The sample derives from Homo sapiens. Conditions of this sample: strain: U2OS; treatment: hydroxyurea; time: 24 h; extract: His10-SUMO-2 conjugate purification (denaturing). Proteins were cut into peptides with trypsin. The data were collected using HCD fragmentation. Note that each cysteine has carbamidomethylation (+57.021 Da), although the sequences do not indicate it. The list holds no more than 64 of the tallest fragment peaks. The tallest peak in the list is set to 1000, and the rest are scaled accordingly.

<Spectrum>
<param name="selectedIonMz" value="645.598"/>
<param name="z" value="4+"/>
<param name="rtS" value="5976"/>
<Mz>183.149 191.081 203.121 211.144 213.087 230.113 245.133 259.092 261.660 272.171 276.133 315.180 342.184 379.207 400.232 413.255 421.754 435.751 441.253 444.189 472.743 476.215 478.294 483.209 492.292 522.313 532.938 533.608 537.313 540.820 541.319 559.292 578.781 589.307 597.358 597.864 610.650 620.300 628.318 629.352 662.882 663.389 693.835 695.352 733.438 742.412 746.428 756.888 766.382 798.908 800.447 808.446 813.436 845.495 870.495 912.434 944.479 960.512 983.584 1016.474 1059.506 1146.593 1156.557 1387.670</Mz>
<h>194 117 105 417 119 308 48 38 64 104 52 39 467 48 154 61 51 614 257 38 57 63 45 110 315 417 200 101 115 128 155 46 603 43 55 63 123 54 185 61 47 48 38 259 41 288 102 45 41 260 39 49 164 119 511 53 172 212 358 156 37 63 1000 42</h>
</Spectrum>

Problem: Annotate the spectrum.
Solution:
y4+ 522.313
y4++ 261.660
y7+ +AGY 813.436
y8+ +M 944.479
y8++ 472.743
y9+ +D 1059.506
y10+ +P 1156.557
y10++ 578.781
y11++ +V 628.318
y12++ +M 693.835
y14++ +PL 798.908
y14+++ 532.938
b5+ 629.352
b5++ 315.180
b7++ +LG 400.232
b8+ +A 870.495
b8++ 435.751
b9+ +L 983.584
b9++ 492.292
b10++ +P 540.820
b11++ +L 597.358
b12++ +M 662.882
b21++ 1146.593
int. LP-CO 183.149
int. LP 211.144
int. PD 213.087
int. LM 245.133
int. PLM 342.184
int. HLQ 379.207
int. PLMV 441.253
b10++ M+1 541.319
b11++ M+1 597.864
b12++ M+1 663.389

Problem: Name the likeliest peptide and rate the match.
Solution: LHHLQLGALPLMVPDMAGYPHIR (0.99)

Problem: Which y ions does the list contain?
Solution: y4, y7, y8, y9, y10, y11, y12 and y14.

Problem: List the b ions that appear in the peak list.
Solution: b5, b7, b8, b9, b10, b11, b12 and b21.

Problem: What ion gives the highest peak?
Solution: The signal at m/z 1156.557 corresponds to y10+, namely the last 10 residues (PDMAGYPHIR), charge 1+.